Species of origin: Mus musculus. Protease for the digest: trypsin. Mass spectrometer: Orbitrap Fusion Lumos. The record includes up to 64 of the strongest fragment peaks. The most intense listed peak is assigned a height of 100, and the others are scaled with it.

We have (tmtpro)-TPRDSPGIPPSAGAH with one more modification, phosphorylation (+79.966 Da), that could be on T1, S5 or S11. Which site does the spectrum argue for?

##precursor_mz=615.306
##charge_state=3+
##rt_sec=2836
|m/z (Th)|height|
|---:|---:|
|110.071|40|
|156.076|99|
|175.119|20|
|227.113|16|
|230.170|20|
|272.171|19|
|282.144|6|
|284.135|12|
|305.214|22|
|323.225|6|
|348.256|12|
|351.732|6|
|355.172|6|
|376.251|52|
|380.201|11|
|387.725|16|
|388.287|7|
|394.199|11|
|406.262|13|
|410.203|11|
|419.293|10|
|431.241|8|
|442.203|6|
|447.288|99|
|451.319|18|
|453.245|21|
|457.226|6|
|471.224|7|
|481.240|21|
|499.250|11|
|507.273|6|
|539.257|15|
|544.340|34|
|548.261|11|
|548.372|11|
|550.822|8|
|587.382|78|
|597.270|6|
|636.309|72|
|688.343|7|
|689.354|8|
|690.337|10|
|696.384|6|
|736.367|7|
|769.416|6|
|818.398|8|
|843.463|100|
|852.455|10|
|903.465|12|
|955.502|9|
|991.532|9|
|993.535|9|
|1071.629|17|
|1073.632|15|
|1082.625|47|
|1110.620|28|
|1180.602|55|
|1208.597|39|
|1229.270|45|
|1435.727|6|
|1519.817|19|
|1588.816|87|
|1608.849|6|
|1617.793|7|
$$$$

The site that agrees with b4^2 at 387.725 and b1 at 406.262 is S5 and not T1. Placement on S5 fits y6 at 539.257, y7 at 636.309 and b8 at 1208.597; placement on S11 does not. Modification site S5, peptide (tmtpro)-TPRDS(ph)PGIPPSAGAH.

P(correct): 99%
Fragment matches: 843.463 b5-H3PO4 | 156.076 y1 | 636.309 y7 | 1180.602 a8 | 110.071 Imm-H | 1208.597 b8 | 1110.620 b8-H3PO4 | 305.214 cleaved tag | 481.240 internal-PPSAGA | 1519.817 b13-H3PO4 | 387.725 b4^2 | 227.113 y2 | 539.257 y6 | 406.262 b1 | 903.465 y10 | 284.135 y3 | 410.203 internal-PPSAG | 548.261 b7^2 | 1617.793 b13 | 471.224 b5^2 | 736.367 b11-H2O^2 | 355.172 y4 | 442.203 y5 | 282.144 internal-PPS | 696.384 b11-H3PO4^2